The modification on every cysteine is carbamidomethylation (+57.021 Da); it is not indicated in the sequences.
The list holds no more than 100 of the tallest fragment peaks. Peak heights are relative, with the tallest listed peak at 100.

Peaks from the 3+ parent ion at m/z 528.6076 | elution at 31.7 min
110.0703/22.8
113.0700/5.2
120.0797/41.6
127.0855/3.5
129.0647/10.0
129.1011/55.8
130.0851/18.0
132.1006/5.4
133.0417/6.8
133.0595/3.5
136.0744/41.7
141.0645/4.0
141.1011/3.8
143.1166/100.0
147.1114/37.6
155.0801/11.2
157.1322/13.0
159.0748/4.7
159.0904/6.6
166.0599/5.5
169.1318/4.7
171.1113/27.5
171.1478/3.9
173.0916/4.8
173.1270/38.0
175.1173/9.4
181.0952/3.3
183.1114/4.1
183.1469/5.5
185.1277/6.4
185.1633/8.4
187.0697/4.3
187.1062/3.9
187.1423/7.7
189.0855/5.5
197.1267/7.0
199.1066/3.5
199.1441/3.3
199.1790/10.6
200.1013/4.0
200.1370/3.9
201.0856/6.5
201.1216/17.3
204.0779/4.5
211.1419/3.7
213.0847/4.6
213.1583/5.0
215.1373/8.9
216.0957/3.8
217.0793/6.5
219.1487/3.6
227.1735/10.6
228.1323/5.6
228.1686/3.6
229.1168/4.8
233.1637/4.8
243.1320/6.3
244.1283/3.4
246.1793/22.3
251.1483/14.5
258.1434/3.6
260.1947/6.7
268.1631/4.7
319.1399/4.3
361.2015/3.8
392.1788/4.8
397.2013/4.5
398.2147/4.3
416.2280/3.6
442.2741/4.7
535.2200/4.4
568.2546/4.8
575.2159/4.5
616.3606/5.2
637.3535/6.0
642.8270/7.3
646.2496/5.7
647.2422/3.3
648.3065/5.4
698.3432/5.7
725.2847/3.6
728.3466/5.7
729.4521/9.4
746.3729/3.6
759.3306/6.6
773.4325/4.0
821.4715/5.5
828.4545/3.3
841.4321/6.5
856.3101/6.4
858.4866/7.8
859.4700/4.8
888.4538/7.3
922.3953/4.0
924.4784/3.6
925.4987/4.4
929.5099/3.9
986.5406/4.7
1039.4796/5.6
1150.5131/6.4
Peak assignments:
147.1114 → y_1 +K
246.1793 → y_2 +V
361.2015 → y_3 +D
637.3535 → y_5 +YL
821.4715 → y_7 +AI
642.8270 → y_11^2
171.1113 → b_2 +GI
397.2013 → b_4 +EP
129.1011 → y_1-H2O
130.0851 → y_1-NH3
228.1686 → y_2-H2O
698.3432 → y_12-H2O^2
143.1166 → a_2
392.1788 → internal-YLD
535.2200 → internal-PNDHA
648.3065 → internal-PNDHAI
110.0703 → immonium H
136.0744 → immonium Y
Peptide matches:
- GIEPNDHAIYLDVK: high
Mods: none
Calculated mass: 1582.7991 Da
Precursor mass error: +1.2 ppm
Bond coverage: 8 of 13
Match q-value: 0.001
Precursor neutral mass: 1582.801 Da
Peptide ends: one end was not made by the enzyme
Residues whose order the peaks leave open: G1-I2, N5-H7, A8-I9, Y10-L11

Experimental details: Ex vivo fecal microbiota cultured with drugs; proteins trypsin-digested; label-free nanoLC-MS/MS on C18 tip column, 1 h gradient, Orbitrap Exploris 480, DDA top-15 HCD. Recorded for this sample: organism: human gut metagenome; material: feces (ex vivo cultured gut microbiota). Proteins were subjected to digestion with trypsin. For these measurements the instrument was Orbitrap Exploris 480 and fragmentation was done by HCD.